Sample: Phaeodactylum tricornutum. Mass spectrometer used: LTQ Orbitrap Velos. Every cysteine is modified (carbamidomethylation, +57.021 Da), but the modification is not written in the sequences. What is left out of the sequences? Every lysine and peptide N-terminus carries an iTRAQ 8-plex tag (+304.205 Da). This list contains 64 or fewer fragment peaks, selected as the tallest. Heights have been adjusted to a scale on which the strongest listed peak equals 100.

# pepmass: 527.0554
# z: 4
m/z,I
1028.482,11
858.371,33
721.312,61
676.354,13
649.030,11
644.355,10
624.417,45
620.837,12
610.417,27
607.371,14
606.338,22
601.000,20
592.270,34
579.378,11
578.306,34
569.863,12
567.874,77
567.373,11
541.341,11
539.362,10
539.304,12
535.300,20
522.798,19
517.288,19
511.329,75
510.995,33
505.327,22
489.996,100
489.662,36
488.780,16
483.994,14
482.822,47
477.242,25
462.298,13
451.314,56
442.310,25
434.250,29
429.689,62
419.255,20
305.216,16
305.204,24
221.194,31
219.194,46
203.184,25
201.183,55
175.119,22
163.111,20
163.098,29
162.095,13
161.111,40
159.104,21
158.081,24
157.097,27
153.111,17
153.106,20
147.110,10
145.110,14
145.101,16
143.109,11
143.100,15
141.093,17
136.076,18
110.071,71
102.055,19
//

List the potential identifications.
NLKLGIHEDSTNR (confidence 99%)

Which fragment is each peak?
102.055 -> imm(E); 110.071 -> imm(H); 175.119 -> y1; 305.216 -> whole tag; 419.255 -> b1; 429.689 -> y7++; 462.298 -> b7+++; 477.242 -> y4; 482.822 -> b3++; 522.798 -> p-NH3++++; 539.362 -> b4++; 567.874 -> b5++; 592.270 -> y5; 624.417 -> b6++; 644.355 -> b12+++; 721.312 -> y6; 858.371 -> y7; 1028.482 -> y9

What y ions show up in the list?
y1, y4, y5, y6, y7 and y9.

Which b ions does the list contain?
b1, b3, b4, b5, b6, b7 and b12.